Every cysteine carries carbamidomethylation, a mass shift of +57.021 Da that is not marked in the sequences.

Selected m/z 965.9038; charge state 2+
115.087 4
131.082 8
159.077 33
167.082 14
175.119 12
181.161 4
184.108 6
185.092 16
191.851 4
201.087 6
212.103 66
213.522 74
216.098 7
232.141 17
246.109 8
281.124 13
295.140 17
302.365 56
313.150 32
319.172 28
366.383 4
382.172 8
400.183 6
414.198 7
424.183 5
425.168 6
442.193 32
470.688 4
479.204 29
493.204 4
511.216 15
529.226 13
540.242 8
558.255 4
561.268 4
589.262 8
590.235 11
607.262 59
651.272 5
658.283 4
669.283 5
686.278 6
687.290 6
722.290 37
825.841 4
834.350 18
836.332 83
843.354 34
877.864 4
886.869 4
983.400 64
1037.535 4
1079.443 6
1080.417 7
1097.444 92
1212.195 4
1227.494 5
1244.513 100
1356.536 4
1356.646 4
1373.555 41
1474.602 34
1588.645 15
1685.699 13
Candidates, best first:
1. SASPNTEFNFNDQCSGR: 0.99
PTMs: only the fixed ones | Monoisotopic mass: 1929.7912 Da | Precursor mass error: +1.0 ppm | Intensity explained: 78% | Measured neutral mass: 1929.793 Da
Explained peaks: a2 (131.082); b2 (159.077); internal SP-18 (167.082); y1 (175.119); internal PN-28 (184.108); internal SP (185.092); internal PN (212.103); internal NT (216.098); y2 (232.141); b3 (246.109); internal PNT-18 (295.140); internal PNT (313.150); y3 (319.172); internal SPNT (400.183); internal PNTE (442.193); y4 (479.204); b6-18 (540.242); b6 (558.255); internal PNTEF (589.262); y5-17 (590.235); y5 (607.262); b7-18 (669.283); b7 (687.290); y6 (722.290); y7 (836.332); y14^2+ (843.354); y15-18^2+ (877.864); y15^2+ (886.869); y8 (983.400); y9-18 (1079.443); y9-17 (1080.417); y9 (1097.444); y10-17 (1227.494); y10 (1244.513); y11-17 (1356.536); y11 (1373.555); y12 (1474.602); y13 (1588.645); y14 (1685.699)

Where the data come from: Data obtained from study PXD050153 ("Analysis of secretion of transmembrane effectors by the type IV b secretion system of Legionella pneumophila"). Origin (species): Legionella pneumophila. Digest: trypsin. The instrument in this experiment was Q Exactive; ions were fragmented by HCD.